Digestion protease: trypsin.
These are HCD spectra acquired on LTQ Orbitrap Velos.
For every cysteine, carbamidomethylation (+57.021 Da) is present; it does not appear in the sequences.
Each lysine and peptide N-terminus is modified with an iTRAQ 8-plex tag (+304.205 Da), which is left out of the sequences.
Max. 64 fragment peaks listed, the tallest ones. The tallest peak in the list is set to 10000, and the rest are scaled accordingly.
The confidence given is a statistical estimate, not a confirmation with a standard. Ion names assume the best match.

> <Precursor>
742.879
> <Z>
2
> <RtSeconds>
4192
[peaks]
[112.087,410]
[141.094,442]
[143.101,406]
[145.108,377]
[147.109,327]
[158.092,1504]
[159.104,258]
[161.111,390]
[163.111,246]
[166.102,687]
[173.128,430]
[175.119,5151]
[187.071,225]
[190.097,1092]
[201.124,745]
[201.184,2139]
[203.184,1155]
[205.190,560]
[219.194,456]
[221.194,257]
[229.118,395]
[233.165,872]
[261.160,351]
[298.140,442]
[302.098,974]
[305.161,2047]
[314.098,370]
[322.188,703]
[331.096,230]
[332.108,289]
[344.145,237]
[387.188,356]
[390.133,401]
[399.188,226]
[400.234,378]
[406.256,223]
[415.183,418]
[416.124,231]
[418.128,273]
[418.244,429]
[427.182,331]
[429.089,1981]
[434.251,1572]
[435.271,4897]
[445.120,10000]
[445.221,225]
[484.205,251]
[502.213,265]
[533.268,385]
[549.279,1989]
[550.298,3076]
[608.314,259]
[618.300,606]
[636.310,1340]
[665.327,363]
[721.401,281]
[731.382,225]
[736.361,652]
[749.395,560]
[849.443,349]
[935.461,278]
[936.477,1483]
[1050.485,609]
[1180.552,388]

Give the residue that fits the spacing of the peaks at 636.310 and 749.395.
Subtraction gives 113.085, which matches the residue mass of leucine or isoleucine (L/I) (113.084).

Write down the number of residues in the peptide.
Residues: 10.

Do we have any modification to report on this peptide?
No.

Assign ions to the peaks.
y1 +R 175.119
y2 +F 322.188
y3 +L 435.271
y4 +D 550.298
y5 +D 665.327
y6 +A 736.361
y7 +L 849.443
y8 +S 936.477
b1 +E 434.251
b2 +D 549.279
b3 +S 636.310
b4 +L 749.395
b6 +AD 935.461
b7 +D 1050.485
y1-NH3 158.092
y2-NH3 305.161
y3-NH3 418.244
y4-NH3 533.268
b3-H2O 618.300
b4-H2O 731.382
a1 406.256
a3 608.314
a4 721.401
int. SL-CO 173.128
int. AD 187.071
int. SL 201.124
int. DL 229.118
int. LF-CO 233.165
int. LF 261.160
int. ADD 302.098
int. DDL 344.145
int. DSLA 387.188
int. LADD 415.183
imm R-NH3 112.087

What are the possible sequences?
1. EDSLADDLFR | confident, 99%

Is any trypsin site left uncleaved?
No missed cleavages.